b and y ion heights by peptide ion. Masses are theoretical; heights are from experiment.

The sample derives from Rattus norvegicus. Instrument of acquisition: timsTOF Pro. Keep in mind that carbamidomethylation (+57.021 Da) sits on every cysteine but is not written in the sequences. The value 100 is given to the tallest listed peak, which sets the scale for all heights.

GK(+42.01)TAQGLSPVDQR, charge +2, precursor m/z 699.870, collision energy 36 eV
228.134 16 b2
303.178 22 y2
329.182 23 b3
400.219 14 b4
418.204 16 y3
517.273 8 y4
528.278 19 b5
585.299 9 b6
614.326 73 y5
698.383 22 b7
701.358 71 y6
785.415 18 b8
814.442 24 y7
871.463 100 y8
882.468 5 b9
981.536 6 b10
999.522 38 y9
1070.559 37 y10
1096.563 3 b11
1171.607 24 y11
1224.622 1 b12

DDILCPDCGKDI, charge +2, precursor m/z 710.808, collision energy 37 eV
231.061 38 b2
344.145 24 b3
375.224 35 y3
432.245 24 y4
457.229 34 b4
592.276 50 y5
617.260 42 b5
707.303 27 y6
714.313 10 b6
804.356 100 y7
964.386 33 y8
1077.470 28 y9
1190.554 19 y10
1289.514 20 b11

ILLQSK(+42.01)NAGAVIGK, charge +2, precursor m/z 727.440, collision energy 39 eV
204.134 58 y2
227.175 41 b2
317.218 46 y3
340.259 98 b3
416.287 42 y4
468.318 58 b4
487.324 51 y5
544.345 90 y6
555.350 50 b5
615.382 37 y7
725.456 46 b6
729.425 100 y8
839.499 21 b7
899.531 52 y9
910.536 41 b8
967.557 27 b9
986.563 90 y10
1038.594 33 b10
1114.621 67 y11
1137.663 58 b11
1227.706 31 y12
1250.747 28 b12
1340.790 25 y13

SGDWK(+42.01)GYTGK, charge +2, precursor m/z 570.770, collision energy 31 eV
204.134 18 y2
260.088 16 b3
305.182 20 y3
446.167 27 b4
468.245 11 y4
525.267 100 y5
616.273 15 b5
673.294 15 b6
695.372 50 y6
836.357 13 b7
881.452 28 y7
937.405 14 b8
994.427 4 b9
996.479 22 y8
1053.500 23 y9

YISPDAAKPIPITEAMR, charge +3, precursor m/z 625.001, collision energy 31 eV
277.155 58 b2
364.187 97 b3
377.197 76 y3
409.215 88 y7^2+
607.287 69 y5
649.368 70 y12^2+
718.341 10 b7
720.371 11 y6
755.408 90 y14^2+
798.924 100 y15^2+
817.424 75 y7
855.466 52 y16^2+
1027.560 63 y9
1056.572 51 b10
1226.693 41 y11

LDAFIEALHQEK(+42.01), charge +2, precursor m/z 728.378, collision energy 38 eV
229.118 50 b2
300.155 75 b3
446.225 31 y3
447.224 38 b4
560.308 29 b5
583.283 48 y4
689.350 33 b6
696.367 34 y5
760.388 34 b7
767.405 51 y6
896.447 100 y7
1009.531 64 y8
1010.531 27 b9
1156.600 13 y9
1227.637 23 y10
1267.632 24 b11
1342.664 22 y11

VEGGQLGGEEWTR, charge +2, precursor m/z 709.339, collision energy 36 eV
229.118 57 b2
286.140 57 b3
343.161 66 b4
462.246 70 y3
471.220 27 b5
584.304 77 b6
591.289 39 y4
641.325 8 b7
698.347 47 b8
777.353 36 y6
834.374 100 y7
947.458 79 y8
956.432 42 b10
1075.517 42 y9
1132.538 17 y10
1189.560 80 y11

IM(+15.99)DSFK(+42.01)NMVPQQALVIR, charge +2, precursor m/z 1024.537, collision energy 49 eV
261.127 45 b2
288.203 40 y2
387.271 14 y3
500.355 45 y4
571.393 69 y5
699.451 44 y6
780.360 57 b6
827.510 23 y7
894.403 32 b7
924.562 100 y8
1023.631 34 y9
1025.443 53 b8
1124.511 41 b9
1154.671 36 y10
1268.714 40 y11

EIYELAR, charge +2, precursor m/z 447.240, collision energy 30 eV
243.134 20 b2
246.156 17 y2
359.240 67 y3
406.197 21 b3
488.283 58 y4
651.346 100 y5
764.430 17 y6

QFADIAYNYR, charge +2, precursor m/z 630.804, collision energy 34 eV
276.134 19 b2
338.182 16 y2
347.171 11 b3
452.225 14 y3
462.198 29 b4
575.282 9 b5
615.289 64 y4
646.320 5 b6
686.326 100 y5
799.410 50 y6
809.383 2 b7
914.437 39 y7
985.474 43 y8
1132.542 12 y9

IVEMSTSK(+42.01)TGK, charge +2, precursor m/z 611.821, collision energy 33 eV
204.134 3 y2
213.160 13 b2
305.182 10 y3
342.202 18 b3
473.243 7 b4
475.287 12 y4
560.275 5 b5
562.320 20 y5
661.323 3 b6
663.367 35 y6
748.355 3 b7
750.399 76 y7
881.440 54 y8
918.460 6 b8
1010.482 100 y9
1019.508 1 b9
1109.551 8 y10

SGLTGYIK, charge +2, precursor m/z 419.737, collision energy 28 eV
260.197 35 y2
416.214 35 b5
423.260 64 y3
480.282 25 y4
581.329 100 y5
694.413 67 y6
751.435 47 y7